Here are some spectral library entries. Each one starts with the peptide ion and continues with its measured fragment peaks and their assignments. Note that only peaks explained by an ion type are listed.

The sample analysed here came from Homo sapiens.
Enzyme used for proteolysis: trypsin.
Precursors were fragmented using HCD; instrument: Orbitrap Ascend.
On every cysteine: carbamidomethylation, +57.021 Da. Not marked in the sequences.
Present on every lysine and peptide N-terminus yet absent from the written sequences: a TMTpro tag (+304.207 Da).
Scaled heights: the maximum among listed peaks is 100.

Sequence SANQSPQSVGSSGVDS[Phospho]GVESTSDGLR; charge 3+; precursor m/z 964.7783
158.092		3 y1-NH3
175.118		12 y1
226.118		28 int(PQ)
295.139		28 int(QSP-H2O)
313.150		15 int(QSP)
345.224		37 y3
392.246		8 b1
460.251		6 y4
463.283		9 b2
547.282		9 y5
577.327		15 b3
648.330		8 y6
677.391		6 a4
705.385		34 b4
735.362		21 y7
764.420		9 a5
774.406		14 b5-H2O
775.394		7 b5-NH3
792.416		100 b5
864.404		40 y8
1017.526		17 b7
1020.495		12 y10
1086.547		6 b8-H2O
1089.514		9 y11-H3PO4
1104.558		8 b8
1185.614		6 b9-H2O
1187.503		5 y11
1203.629		14 b9
1204.540		30 y12-H3PO4
1260.648		6 b10
1302.517		5 y12
1303.611		4 y13-H3PO4
1347.687		3 b11
1360.632		13 y14-H3PO4
1447.656		7 y15-H3PO4
1458.602		4 y14
1459.617		4 y14 13C
1534.697		5 y16-H3PO4
1590.808		3 b14
1591.716		22 y17-H3PO4
1689.695		8 y17
1777.814		3 y19-H3PO4
1875.804		3 y19
Confidence: confident

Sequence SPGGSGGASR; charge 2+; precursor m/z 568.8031
158.092		14 y1-NH3
175.119		32 y1
212.103		3 int(PGG)
245.124		15 y2-NH3
299.135		3 int(PGGS)
305.214		9 whole tag
316.161		4 y3-NH3
364.251		11 a1
373.182		4 y9^2
392.246		61 b1
447.230		4 y5
546.322		5 b3
559.797		32 p-H2O^2
591.285		5 y7
603.342		6 b4
648.305		6 y8
690.374		5 b5
727.345		4 y9-H2O
728.332		16 y9-NH3
745.358		100 y9
747.396		6 b6
804.417		18 b7
847.457		5 a8
875.454		17 b8
962.488		11 b9
Confidence: confident

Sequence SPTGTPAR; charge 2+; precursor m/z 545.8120
157.108		6 y1-H2O
158.092		16 y1-NH3
175.119		99 y1
229.129		6 y2-NH3
305.214		17 whole tag
326.182		75 y3-NH3
343.208		32 y3
357.176		9 int(PTGT)
364.252		7 a1
392.246		76 b1
426.244		6 y4-H2O
501.277		14 y5
536.807		49 p-H2O^2
590.347		9 b3
602.325		5 y6
647.369		24 b4
682.352		10 y7-NH3
699.377		100 y7
720.420		18 a5
730.406		9 b5-H2O
748.415		69 b5
916.509		24 b7
Confidence: confident